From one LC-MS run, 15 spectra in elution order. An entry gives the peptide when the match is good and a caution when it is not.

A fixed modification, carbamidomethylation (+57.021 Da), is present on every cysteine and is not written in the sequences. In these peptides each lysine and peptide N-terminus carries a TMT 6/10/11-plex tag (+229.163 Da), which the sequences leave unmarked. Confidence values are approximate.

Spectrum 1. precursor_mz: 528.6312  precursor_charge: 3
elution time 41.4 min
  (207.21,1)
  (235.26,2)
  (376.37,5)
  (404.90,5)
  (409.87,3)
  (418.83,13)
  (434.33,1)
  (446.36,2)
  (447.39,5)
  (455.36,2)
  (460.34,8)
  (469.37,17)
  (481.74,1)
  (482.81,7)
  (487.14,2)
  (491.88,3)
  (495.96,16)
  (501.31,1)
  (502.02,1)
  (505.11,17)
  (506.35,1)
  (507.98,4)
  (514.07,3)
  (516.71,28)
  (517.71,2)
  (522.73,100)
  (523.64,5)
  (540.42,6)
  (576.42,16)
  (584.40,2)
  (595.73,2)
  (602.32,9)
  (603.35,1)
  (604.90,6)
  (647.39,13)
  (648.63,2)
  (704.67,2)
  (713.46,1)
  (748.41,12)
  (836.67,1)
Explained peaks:
376.37 y1+
576.42 y3+
647.39 y4+
748.41 y5+
491.88 y7++
501.31 b3+
602.32 b4+
418.83 b6++
469.37 b7++
505.11 b8++
540.42 b9++
482.81 y7-H2O++
584.40 b4-H2O+
460.34 b7-H2O++
495.96 b8-H2O++
522.73 parent-H2O+++
603.35 b4+ 13C
Top candidate: EAATPHTAAEK
P(correct): 95%
Other candidates: none found
Explained intensity: 75%

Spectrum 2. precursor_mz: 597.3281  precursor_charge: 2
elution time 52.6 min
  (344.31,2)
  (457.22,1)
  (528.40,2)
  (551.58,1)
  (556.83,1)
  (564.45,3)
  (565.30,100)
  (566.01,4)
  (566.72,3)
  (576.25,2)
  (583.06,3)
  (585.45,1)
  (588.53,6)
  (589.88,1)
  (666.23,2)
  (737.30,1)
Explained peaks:
588.53 parent-H2O++
Top candidate: NLAGSSM[Oxidation]IR
P(correct): 75%
Other candidates: something else [25%]

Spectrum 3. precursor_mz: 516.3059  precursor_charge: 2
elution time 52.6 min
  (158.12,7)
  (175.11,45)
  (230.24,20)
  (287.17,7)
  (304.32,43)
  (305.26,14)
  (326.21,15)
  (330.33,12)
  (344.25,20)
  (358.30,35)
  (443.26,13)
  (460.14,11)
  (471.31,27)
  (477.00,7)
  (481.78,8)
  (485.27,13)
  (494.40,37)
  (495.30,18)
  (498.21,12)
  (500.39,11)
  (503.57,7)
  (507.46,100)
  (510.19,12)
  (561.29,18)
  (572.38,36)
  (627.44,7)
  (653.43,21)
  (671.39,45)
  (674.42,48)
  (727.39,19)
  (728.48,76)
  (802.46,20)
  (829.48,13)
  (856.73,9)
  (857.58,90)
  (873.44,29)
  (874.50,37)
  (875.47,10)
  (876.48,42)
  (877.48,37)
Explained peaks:
175.11 y1+
304.32 y2+
460.14 y4+
561.29 y5+
674.42 y6+
358.30 b1+
471.31 b2+
572.38 b3+
671.39 b4+
728.48 b5+
857.58 b6+
158.12 y1-NH3+
287.17 y2-NH3+
344.25 y3-NH3+
653.43 b4-H2O+
330.33 a1+
829.48 a6+
443.26 a2+ or y4-NH3+
507.46 parent-H2O++
Top candidate: QLTVGER
P(correct): 90%
Other candidates: none found
Explained intensity: 63%

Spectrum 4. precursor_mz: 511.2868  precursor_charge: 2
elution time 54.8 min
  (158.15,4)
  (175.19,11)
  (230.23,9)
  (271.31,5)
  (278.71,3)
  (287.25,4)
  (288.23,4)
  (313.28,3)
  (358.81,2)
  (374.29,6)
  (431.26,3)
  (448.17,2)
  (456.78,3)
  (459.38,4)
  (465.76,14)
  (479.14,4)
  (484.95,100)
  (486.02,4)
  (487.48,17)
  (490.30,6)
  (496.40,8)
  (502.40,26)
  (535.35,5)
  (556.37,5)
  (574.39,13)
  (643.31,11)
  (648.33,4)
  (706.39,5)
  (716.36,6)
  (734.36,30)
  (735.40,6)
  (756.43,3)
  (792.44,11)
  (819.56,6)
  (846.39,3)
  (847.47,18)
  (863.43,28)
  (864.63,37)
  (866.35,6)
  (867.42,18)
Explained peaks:
175.19 y1+
288.23 y2+
448.17 y3+
535.35 y4+
648.33 y5+
287.25 b1+
374.29 b2+
487.48 b3+
574.39 b4+
734.36 b5+
847.47 b6+
158.15 y1-NH3+
271.31 y2-NH3+
431.26 y3-NH3+
556.37 b4-H2O+
716.36 b5-H2O+
459.38 a3+
706.39 a5+
819.56 a6+
502.40 parent-H2O++
Top candidate: GSISCLR
P(correct): 95%
Other candidates: none found
Explained intensity: 39%

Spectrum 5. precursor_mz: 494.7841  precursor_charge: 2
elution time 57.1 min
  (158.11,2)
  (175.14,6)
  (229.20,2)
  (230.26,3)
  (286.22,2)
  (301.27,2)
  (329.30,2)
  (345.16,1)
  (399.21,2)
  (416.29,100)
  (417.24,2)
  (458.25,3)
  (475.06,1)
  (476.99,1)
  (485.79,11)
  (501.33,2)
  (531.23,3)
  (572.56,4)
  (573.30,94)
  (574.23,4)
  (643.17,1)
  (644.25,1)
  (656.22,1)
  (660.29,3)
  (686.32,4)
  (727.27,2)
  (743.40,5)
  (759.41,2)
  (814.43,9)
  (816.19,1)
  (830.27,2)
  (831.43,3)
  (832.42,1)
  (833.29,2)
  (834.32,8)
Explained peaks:
175.14 y1+
416.29 y4+
531.23 y5+
660.29 y6+
329.30 b1+
458.25 b2+
573.30 b3+
686.32 b4+
743.40 b5+
814.43 b6+
158.11 y1-NH3+
301.27 a1+
485.79 parent-H2O++
417.24 y4+ 13C
574.23 b3+ 13C
Top candidate: VEDIGAR
P(correct): 95%
Other candidates: none found
Explained intensity: 85%

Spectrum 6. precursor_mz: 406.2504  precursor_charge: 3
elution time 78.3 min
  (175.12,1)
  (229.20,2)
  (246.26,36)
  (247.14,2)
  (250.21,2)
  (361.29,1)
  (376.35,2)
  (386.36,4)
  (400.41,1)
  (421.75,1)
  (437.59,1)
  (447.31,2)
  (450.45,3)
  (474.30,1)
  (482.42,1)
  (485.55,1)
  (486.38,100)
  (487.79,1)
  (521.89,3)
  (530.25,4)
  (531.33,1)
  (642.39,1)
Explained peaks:
246.26 y2+
250.21 b2++
486.38 b6++
521.89 b7++
Top candidate: LRPFLDAR
P(correct): 95%
Other candidates: none found
Explained intensity: 81%

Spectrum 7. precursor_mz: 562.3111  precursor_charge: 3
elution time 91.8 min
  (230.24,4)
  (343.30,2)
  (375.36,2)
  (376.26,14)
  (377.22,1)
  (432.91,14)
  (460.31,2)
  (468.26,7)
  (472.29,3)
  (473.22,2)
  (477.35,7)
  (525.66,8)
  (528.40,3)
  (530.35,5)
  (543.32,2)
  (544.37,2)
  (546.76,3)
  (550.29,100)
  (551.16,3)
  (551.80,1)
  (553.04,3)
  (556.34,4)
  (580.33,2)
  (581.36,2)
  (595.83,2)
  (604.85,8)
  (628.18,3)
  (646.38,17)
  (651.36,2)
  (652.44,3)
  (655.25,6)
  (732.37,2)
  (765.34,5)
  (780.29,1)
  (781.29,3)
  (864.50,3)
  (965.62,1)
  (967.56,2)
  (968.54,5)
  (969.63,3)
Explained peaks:
376.26 y1+
477.35 y2+
765.34 b5+
864.50 b6+
432.91 b6++
468.26 b7++
604.85 b10++
655.25 b11++
595.83 b10-H2O++
646.38 b11-H2O++
525.66 b8++ or y8-H2O++
377.22 y1+ 13C
Top candidate: TATDFVADASTK
P(correct): 90%
Other candidates: none found
Explained intensity: 35%

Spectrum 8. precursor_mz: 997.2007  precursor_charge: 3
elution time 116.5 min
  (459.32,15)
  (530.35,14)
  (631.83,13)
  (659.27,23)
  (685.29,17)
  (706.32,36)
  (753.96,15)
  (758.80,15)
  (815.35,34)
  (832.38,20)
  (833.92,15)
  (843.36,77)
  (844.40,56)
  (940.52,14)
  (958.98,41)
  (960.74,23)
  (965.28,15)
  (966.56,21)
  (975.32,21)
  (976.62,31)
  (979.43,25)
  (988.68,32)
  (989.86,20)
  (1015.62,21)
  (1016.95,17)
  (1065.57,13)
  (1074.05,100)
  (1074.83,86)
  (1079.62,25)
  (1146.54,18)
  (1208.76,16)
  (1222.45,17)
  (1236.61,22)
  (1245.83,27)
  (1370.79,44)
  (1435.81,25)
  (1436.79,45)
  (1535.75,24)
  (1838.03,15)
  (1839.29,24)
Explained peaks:
832.38 y8+
960.74 y9+
1370.79 y13+
976.62 y18++
1074.05 y20++
706.32 b4+
843.36 b5+
940.52 b6+
958.98 b15++
1015.62 b16++
1079.62 b17++
815.35 y8-NH3+ or a5+
Top candidate: VTIYHPPPEIENPEAIQTASEAVVR
P(correct): 90%
Other candidates: none found
Explained intensity: 41%

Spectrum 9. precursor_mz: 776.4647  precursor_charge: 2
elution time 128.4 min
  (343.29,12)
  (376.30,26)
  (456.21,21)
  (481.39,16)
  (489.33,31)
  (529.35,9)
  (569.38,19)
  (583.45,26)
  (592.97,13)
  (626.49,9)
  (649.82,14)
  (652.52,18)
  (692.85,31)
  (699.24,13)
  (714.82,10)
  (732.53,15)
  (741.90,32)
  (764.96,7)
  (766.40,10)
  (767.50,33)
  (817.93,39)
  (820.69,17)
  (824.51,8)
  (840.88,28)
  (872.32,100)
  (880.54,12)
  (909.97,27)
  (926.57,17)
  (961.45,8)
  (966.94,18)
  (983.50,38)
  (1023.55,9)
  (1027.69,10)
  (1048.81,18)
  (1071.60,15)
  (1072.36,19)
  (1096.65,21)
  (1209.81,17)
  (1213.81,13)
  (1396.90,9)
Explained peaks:
529.35 y5+
926.57 y8+
983.50 y9+
1096.65 y10+
1209.81 y11+
343.29 b1+
456.21 b2+
569.38 b3+
626.49 b4+
1023.55 b7+
767.50 parent-H2O++
Top candidate: LLLGPNWPASVR
P(correct): 90%
Other candidates: none found
Explained intensity: 25%

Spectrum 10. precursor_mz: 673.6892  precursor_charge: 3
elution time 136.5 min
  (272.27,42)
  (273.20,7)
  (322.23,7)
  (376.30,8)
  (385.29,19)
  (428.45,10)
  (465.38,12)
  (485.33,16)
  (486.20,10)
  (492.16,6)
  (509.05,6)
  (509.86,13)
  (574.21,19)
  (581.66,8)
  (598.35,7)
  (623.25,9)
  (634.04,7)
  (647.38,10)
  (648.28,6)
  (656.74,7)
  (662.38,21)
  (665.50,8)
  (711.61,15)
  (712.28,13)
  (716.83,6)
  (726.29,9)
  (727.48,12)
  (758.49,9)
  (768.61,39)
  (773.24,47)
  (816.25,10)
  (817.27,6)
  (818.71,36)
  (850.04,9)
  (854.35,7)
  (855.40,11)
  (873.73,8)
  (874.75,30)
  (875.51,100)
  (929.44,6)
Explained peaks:
322.23 y2+
485.33 y3+
598.35 y4+
726.29 y6+
854.35 b6+
647.38 b9++
711.61 b11++
574.21 b8++ or y9-H2O++
Top candidate: AQPTNIYEFGAIYFR
P(correct): 85%
Other candidates: something else [15%]
Explained intensity: 14%

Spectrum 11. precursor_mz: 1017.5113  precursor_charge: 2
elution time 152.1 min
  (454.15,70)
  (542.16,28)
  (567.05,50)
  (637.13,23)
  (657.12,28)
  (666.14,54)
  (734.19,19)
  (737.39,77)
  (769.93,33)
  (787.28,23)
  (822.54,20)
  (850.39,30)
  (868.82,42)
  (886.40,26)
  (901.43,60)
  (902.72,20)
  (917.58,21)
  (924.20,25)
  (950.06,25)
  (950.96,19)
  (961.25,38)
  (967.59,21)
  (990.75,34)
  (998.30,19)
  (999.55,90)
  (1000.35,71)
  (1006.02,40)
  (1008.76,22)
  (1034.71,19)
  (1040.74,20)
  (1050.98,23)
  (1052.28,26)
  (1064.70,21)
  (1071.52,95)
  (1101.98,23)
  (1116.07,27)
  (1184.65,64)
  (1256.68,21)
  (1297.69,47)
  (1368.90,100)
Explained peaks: nothing assigned
Top candidate: unknown

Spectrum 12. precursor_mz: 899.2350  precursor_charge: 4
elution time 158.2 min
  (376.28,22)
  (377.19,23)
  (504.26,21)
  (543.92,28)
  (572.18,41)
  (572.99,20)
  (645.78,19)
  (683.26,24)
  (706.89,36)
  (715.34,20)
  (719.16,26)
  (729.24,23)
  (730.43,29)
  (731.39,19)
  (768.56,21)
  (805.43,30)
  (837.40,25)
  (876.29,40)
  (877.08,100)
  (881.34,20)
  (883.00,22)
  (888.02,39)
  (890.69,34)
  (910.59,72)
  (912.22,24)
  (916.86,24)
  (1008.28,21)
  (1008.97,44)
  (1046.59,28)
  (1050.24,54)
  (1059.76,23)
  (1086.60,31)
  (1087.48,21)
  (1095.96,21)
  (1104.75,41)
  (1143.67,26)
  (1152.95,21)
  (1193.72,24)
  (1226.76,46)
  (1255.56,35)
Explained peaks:
572.18 y6+
719.16 y7+
1086.60 y11+
543.92 y11++
645.78 y13++
730.43 b5+
729.24 b11++
883.00 b14++
1059.76 b18++
1152.95 b20++
1143.67 y12+ or b20-H2O++
572.99 y6+ 13C
1087.48 y11+ 13C
Top candidate: NTLTALCLPSRPPLGLLAADFGPAAQFGGPEGR
P(correct): 90%
Other candidates: none found
Explained intensity: 27%

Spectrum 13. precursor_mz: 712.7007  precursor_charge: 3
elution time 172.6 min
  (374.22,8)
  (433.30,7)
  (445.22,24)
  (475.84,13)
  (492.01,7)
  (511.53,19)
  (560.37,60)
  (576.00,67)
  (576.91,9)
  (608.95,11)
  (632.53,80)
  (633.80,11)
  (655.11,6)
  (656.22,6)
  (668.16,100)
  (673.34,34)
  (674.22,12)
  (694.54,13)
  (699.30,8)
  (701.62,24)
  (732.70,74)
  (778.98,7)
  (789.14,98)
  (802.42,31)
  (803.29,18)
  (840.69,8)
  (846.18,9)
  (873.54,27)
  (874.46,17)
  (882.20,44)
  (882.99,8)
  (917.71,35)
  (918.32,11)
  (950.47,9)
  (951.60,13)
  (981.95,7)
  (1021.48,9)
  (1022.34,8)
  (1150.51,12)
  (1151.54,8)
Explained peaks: nothing assigned
Top candidate: not identified

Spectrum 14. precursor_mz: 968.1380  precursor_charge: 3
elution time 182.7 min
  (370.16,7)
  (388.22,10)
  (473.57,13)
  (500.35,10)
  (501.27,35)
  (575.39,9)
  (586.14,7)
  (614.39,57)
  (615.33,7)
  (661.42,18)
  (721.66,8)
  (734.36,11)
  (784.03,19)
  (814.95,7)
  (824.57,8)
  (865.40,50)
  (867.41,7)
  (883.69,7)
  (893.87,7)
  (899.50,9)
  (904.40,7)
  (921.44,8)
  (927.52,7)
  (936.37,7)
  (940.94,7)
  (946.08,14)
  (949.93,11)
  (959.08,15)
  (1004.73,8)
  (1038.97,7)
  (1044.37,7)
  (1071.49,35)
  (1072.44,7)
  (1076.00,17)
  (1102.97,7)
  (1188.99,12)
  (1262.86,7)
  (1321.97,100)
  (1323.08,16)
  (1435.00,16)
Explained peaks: nothing assigned
Top candidate: no peptide assigned

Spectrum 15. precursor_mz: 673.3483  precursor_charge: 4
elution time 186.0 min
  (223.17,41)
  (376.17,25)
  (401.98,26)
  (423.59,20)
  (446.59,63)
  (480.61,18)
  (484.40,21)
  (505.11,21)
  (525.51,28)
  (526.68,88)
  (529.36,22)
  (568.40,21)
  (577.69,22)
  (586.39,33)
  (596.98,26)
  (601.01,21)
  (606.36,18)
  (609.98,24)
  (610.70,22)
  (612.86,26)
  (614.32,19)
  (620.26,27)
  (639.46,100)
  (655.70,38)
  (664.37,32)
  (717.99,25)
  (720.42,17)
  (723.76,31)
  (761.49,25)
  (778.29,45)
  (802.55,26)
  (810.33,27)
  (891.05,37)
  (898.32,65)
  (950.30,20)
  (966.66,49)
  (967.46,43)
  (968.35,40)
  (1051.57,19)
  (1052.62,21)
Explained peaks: nothing assigned
Top candidate: none found

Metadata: Biological source: Paratrimastix pyriformis. Experimental condition: material: cells; tmt channels: differential centrifugation subcellular fractions (LOPIT). The digesting enzyme was trypsin. The spectra come from Orbitrap Fusion, and fragmentation was by CID. Expect fragment mass errors of up to 0.5 m/z.